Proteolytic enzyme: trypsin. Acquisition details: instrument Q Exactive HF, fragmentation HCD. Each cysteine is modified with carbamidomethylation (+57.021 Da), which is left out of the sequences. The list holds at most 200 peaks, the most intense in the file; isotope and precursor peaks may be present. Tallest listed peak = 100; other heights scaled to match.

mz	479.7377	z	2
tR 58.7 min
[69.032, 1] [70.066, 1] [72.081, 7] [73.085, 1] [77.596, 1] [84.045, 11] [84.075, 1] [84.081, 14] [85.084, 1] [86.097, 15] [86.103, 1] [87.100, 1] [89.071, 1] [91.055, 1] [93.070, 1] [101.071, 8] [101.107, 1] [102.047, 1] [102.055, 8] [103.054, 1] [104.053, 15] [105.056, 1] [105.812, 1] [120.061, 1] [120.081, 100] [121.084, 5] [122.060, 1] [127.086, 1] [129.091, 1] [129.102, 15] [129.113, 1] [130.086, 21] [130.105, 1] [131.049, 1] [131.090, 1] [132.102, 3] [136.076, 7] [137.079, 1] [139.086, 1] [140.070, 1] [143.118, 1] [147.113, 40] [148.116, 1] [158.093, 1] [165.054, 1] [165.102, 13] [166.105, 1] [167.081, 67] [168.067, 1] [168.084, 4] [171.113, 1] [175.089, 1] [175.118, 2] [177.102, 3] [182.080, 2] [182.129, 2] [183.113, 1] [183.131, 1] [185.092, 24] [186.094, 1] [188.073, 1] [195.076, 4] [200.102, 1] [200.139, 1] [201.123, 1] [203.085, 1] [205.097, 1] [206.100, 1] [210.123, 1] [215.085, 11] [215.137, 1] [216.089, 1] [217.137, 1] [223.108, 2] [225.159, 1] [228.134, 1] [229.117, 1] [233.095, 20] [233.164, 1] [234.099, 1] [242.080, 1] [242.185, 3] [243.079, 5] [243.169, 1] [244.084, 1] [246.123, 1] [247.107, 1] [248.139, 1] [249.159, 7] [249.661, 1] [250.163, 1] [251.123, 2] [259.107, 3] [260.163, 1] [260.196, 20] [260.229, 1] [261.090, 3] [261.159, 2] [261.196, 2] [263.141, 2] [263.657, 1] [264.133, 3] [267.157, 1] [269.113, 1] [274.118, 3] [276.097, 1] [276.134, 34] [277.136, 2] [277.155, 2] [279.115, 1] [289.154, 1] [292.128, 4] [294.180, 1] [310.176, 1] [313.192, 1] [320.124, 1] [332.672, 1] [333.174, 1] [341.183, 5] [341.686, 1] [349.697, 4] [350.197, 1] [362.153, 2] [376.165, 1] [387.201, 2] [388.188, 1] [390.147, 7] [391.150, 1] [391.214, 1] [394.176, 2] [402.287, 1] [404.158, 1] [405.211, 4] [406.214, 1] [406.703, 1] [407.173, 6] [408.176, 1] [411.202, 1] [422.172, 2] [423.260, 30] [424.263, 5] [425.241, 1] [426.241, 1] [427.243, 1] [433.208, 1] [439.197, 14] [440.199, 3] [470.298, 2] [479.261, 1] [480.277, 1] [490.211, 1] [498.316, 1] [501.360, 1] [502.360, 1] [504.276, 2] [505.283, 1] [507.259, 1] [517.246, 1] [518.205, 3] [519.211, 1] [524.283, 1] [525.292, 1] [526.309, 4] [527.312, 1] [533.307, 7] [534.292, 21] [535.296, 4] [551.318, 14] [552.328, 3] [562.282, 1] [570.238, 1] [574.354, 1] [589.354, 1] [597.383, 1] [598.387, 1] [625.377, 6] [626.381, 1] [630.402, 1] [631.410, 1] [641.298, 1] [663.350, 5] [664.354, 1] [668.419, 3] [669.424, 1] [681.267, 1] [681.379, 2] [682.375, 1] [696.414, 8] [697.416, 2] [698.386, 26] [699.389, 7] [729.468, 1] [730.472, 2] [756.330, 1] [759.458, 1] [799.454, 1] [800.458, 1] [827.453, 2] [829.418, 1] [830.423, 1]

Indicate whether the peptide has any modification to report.
No modification to report.

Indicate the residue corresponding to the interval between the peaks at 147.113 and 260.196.
The spacing comes out at 113.083. That corresponds to leucine or isoleucine (L/I), residue mass 113.084.

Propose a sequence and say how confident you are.
EMFQYLK
Confidence: very strong, 99%

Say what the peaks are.
m/z 84.045: imm. E-H2O
m/z 84.081: imm. K-NH3
m/z 85.084: imm. K-NH3 M+1
m/z 86.097: imm. L/I
m/z 87.100: imm. L/I M+1
m/z 101.071: imm. Q
m/z 101.107: imm. K
m/z 102.055: a1
m/z 104.053: imm. M
m/z 105.056: imm. M M+1
m/z 120.081: imm. F
m/z 121.084: imm. F M+1
m/z 129.102: y1-H2O
m/z 130.086: y1-NH3
m/z 130.105: y1-H2O M+1
m/z 131.090: y1-NH3 M+1
m/z 136.076: imm. Y
m/z 137.079: imm. Y M+1
m/z 147.113: y1
m/z 148.116: y1 M+1
m/z 233.095: a2
m/z 234.099: a2 M+1
m/z 242.185: y2-H2O
m/z 243.079: b2-H2O
m/z 243.169: y2-NH3
m/z 244.084: b2-H2O M+1
m/z 248.139: internal FQ-CO
m/z 249.159: internal YL-CO
m/z 250.163: internal YL-CO M+1
m/z 260.196: y2
m/z 261.090: b2
m/z 264.133: internal QY-CO
m/z 276.134: internal FQ
m/z 277.136: internal FQ M+1
m/z 277.155: internal YL
m/z 279.115: internal MF
m/z 292.128: internal QY
m/z 341.183: y5-NH3²⁺
m/z 341.686: y5-NH3²⁺ M+1
m/z 349.697: y5²⁺
m/z 350.197: y5²⁺ M+1
m/z 390.147: b3-H2O
m/z 391.150: b3-H2O M+1
m/z 405.211: internal QYL
m/z 406.214: internal QYL M+1
m/z 406.703: y6-NH3²⁺
m/z 407.173: internal MFQ
m/z 408.176: internal MFQ M+1
m/z 423.260: y3
m/z 424.263: y3 M+1
m/z 439.197: internal FQY
m/z 440.199: internal FQY M+1
m/z 518.205: b4-H2O
m/z 519.211: b4-H2O M+1
m/z 533.307: y4-H2O
m/z 534.292: y4-NH3
m/z 535.296: y4-NH3 M+1
m/z 551.318: y4
m/z 570.238: internal MFQY
m/z 681.267: b5-H2O
m/z 698.386: y5
m/z 699.389: y5 M+1
m/z 829.418: y6
m/z 830.423: y6 M+1

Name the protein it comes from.
prolyl oligopeptidase (pep, D8DUI0), residues 610 to 616.

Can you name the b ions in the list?
b2.

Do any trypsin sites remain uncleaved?
It has none.

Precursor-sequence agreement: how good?
The error is -2.2 ppm relative to the theoretical m/z of 479.7388.